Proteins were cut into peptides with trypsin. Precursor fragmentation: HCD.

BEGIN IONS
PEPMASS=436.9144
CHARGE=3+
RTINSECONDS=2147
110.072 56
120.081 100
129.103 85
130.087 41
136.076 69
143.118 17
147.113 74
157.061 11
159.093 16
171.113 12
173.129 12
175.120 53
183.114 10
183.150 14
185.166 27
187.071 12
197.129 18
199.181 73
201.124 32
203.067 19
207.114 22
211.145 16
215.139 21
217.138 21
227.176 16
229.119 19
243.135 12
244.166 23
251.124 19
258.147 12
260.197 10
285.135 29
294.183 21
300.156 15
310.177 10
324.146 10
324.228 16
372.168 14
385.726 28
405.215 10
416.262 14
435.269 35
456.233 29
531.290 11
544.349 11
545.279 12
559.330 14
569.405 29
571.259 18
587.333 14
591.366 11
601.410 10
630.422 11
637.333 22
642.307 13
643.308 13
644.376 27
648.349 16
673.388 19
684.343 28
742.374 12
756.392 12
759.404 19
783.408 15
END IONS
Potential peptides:
#1 LIEGLVLDHGSR, 99%
Modified residues: none | Calculated monoisotopic mass: 1307.7197 Da | Explained intensity: 19% | Backbone bonds with an ion: 6 of 11 | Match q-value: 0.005 | Precursor neutral mass: 1307.721 Da
Peaks accounted for: [(110.072, "H immonium"), (175.120, "y1"), (199.181, "a2"), (227.176, "b2"), (456.233, "y4"), (571.259, "y5"), (684.343, "y6"), (783.408, "y7")]